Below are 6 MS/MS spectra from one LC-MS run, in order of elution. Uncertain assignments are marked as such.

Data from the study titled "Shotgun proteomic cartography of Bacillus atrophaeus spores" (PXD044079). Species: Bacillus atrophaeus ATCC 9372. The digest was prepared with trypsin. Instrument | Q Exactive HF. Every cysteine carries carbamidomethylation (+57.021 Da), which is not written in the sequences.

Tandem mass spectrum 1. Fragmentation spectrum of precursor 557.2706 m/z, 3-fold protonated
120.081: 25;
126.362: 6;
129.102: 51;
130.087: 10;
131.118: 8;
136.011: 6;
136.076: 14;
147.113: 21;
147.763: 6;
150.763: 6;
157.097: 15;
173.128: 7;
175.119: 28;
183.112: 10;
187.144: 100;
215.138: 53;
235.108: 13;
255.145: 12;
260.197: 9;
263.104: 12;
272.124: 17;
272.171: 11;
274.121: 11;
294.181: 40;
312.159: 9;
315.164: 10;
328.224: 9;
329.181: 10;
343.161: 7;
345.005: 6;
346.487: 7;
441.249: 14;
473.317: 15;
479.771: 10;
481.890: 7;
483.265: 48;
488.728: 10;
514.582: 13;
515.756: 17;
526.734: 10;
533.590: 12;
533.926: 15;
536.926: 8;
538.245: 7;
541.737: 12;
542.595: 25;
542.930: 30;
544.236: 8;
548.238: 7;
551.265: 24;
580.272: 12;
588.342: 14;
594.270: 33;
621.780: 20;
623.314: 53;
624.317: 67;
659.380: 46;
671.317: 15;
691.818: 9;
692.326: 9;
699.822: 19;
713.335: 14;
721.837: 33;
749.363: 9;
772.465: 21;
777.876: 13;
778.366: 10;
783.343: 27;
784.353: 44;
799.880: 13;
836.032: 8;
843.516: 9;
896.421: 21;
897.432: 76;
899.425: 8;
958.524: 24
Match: AGVTVHELGGVEPNPR plus a calcium ion in place of two protons (+37.947 Da), site not determined
Assignment confidence: high, 90%
Assigned peaks: 175.119 y(1); 255.145 y(2)-NH3; 272.171 y(2); 329.181 b(4); 483.265 y(4); 488.728 y(9)++; 514.582 y(14)+++; 533.590 y(15)+++; 533.926 y(15)+++ iso1; 551.265 precursor-H2O+++; 594.270 b(12)++; 621.780 y(11)++; 671.317 y(12)++; 699.822 b(14)++; 721.837 y(13)++; 799.880 y(15)++

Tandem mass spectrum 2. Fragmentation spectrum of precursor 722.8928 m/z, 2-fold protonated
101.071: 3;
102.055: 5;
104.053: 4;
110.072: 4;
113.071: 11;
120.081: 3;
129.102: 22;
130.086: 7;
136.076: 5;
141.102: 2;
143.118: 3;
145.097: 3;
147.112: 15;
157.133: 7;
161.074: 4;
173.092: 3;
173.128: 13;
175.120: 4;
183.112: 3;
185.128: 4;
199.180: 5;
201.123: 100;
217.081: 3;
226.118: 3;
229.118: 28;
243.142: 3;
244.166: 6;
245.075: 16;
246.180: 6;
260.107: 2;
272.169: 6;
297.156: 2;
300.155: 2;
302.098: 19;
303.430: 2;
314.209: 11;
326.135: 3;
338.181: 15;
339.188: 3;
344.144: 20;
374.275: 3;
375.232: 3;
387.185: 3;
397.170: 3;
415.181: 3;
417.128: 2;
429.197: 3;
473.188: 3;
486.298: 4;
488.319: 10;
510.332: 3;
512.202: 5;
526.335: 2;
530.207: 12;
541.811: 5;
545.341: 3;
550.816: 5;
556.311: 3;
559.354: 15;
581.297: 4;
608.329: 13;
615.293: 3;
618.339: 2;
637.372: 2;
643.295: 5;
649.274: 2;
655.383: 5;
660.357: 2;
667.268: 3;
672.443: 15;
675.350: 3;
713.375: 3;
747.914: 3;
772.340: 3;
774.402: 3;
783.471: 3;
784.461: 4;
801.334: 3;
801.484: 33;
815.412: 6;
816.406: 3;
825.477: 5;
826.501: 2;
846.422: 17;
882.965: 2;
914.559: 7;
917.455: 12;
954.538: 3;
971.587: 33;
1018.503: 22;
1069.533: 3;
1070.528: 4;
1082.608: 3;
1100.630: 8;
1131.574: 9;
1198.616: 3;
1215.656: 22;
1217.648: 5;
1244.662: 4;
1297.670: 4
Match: TVIITAGNGAFQPR
Assignment confidence: high, 90%
Assigned peaks: 101.071 immonium Q; 120.081 immonium F; 173.128 a(2); 175.120 y(1); 183.112 b(2)-H2O; 201.123 b(2); 272.169 y(2); 314.209 b(3); 510.332 b(5)-H2O; 618.339 y(5); 675.350 y(6); 846.422 y(8); 917.455 y(9); 1018.503 y(10); 1131.574 y(11); 1244.662 y(12)

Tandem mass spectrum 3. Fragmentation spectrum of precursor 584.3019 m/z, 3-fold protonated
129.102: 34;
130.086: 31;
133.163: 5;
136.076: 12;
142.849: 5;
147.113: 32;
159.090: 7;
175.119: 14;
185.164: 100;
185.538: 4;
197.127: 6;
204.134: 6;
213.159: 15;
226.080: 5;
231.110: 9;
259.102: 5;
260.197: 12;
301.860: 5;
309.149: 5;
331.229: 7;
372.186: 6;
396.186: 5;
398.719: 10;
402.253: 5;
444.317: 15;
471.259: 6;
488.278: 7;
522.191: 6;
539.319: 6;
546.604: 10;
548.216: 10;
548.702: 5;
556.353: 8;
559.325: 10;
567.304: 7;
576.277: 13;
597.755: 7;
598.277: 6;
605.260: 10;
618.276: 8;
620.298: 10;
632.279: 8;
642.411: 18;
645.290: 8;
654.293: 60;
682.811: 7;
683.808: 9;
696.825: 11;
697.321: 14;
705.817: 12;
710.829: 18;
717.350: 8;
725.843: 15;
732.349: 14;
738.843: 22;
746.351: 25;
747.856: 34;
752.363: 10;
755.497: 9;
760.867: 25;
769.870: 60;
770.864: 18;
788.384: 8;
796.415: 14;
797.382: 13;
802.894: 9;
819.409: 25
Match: LVGELPNGTTATDLALK with a calcium ion in place of two protons (+37.947 Da); the site is not settled
Assignment confidence: low, 40%
Assigned peaks: 129.102 y(1)-H2O; 130.086 y(1)-NH3; 147.113 y(1); 185.164 a(2); 213.159 b(2); 260.197 y(2); 331.229 y(3); 444.317 y(4); 546.604 y(16)+++; 620.298 y(12)++; 732.349 y(14)-H2O++; 760.867 y(15)-H2O++; 769.870 y(15)++; 819.409 y(16)++

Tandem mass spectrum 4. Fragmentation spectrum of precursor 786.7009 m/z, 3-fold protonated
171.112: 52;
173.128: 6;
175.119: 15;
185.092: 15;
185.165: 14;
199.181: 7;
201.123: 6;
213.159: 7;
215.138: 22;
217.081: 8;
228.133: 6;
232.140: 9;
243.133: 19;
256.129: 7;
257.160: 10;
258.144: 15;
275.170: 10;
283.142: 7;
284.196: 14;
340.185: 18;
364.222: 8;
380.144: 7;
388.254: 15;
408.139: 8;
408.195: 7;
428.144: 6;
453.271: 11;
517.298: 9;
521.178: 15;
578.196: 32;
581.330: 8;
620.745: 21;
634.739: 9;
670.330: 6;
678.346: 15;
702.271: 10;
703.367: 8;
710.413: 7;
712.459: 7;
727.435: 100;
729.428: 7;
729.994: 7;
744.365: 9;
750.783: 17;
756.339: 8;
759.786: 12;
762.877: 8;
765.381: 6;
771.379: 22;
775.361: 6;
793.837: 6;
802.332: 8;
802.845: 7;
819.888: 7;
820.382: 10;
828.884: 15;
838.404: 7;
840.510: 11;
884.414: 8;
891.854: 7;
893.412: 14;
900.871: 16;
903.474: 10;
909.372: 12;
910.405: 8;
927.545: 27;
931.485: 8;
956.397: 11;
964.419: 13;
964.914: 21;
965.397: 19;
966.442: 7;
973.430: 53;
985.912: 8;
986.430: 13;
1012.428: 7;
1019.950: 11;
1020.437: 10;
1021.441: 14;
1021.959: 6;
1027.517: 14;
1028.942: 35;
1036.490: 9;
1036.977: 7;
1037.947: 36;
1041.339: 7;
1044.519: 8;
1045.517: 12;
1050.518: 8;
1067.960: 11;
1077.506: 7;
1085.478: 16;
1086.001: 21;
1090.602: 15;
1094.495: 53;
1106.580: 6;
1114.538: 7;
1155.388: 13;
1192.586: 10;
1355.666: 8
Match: AVIECEDADNLYSIPLELQK + a calcium ion in place of two protons (+37.947 Da) (site open)
Assignment confidence: high, 90%
Assigned peaks: 171.112 b(2); 173.128 internal-SI-CO; 185.165 internal-VI-CO; 201.123 internal-SI; 213.159 internal-VI; 215.138 internal-IE-CO; 228.133 internal-NL; 243.133 internal-IE; 257.160 y(2)-H2O; 258.144 y(2)-NH3; 275.170 y(2); 284.196 b(3); 340.185 internal-PLE; 364.222 y(6)++; 388.254 y(3); 453.271 internal-IPLE; 517.298 y(4); 581.330 internal-PLELQ; 710.413 y(6)-NH3; 727.435 y(6); 729.994 y(18)+++; 762.877 y(13)-NH3++; 771.379 y(13)++; 819.888 y(14)-H2O++; 820.382 y(14)-NH3++; 828.884 y(14)++; 840.510 y(7); 884.414 y(15)-H2O++; 893.412 y(15)++; 927.545 y(8); 964.419 y(16)-H2O++; 964.914 y(16)-NH3++; 973.430 y(16)++; 1028.942 y(17)-H2O++; 1037.947 y(17)++; 1041.339 b(9); 1085.478 y(18)-H2O++; 1090.602 y(9); 1094.495 y(18)++; 1155.388 b(10)

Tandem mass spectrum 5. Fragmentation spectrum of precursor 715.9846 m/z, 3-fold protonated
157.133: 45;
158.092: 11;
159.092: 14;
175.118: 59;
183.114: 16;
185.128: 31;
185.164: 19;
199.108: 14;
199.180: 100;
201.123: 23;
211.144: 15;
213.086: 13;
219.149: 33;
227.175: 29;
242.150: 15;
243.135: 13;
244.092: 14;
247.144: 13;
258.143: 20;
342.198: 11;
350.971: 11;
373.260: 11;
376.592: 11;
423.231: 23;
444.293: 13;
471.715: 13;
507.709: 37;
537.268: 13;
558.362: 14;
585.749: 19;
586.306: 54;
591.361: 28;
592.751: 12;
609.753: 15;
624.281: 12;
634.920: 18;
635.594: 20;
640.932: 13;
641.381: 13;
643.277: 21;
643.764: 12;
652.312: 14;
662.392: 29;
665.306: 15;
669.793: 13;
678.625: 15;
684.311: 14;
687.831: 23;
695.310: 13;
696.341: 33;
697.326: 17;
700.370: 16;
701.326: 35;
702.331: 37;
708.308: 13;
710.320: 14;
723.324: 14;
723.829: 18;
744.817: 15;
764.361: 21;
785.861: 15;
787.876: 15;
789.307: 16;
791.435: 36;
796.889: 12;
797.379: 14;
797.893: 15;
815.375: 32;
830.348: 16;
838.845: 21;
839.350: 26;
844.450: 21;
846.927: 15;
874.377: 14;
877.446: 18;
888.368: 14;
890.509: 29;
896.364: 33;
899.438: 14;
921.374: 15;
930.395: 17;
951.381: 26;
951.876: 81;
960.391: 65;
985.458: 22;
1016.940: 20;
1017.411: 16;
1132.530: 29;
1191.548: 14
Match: LIQDVYEDFGLNDYTFR with a calcium ion in place of two protons (+37.947 Da); the site is not settled
Assignment confidence: high, 90%
Assigned peaks: 158.092 y(1)-NH3; 175.118 y(1); 199.180 a(2); 227.175 b(2); 423.231 y(3); 586.306 y(4); 624.281 y(10)++; 684.311 y(5)-NH3; 701.326 y(5); 710.320 precursor-NH3+++; 789.307 y(12)++; 815.375 y(6); 830.348 y(13)-NH3++; 838.845 y(13)++; 839.350 y(13)++ iso1; 896.364 y(14)++; 951.381 y(15)-H2O++; 951.876 y(15)-NH3++; 960.391 y(15)++; 985.458 y(8); 1016.940 y(16)++; 1132.530 y(9)

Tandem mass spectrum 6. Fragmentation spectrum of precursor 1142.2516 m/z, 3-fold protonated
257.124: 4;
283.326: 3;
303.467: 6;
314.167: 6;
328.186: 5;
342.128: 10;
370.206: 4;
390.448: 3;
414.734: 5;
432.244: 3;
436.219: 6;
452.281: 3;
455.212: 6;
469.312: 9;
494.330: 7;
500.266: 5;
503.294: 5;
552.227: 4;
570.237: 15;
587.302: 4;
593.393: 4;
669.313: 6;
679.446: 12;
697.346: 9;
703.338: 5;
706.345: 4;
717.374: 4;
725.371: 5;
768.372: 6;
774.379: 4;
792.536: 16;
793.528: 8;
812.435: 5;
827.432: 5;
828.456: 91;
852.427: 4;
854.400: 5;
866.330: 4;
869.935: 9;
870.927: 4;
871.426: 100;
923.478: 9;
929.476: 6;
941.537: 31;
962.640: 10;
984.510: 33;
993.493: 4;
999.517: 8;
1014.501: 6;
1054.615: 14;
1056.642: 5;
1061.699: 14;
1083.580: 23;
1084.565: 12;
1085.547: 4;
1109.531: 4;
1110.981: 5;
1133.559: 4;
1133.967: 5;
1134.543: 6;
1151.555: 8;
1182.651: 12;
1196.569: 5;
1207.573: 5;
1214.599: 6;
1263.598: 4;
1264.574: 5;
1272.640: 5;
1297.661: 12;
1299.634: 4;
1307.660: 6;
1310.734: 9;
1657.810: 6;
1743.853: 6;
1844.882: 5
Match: LGVTSGSATAFSEELGTEEFVQQLLPEVQVTR as its M+2 isotope
Assignment confidence: low, 60%
Assigned peaks: 370.206 internal-QQL; 414.734 y(7)++; 503.294 y(4); 827.432 b(10)-H2O; 828.456 y(7); 941.537 y(8); 1054.615 y(9); 1310.734 y(11)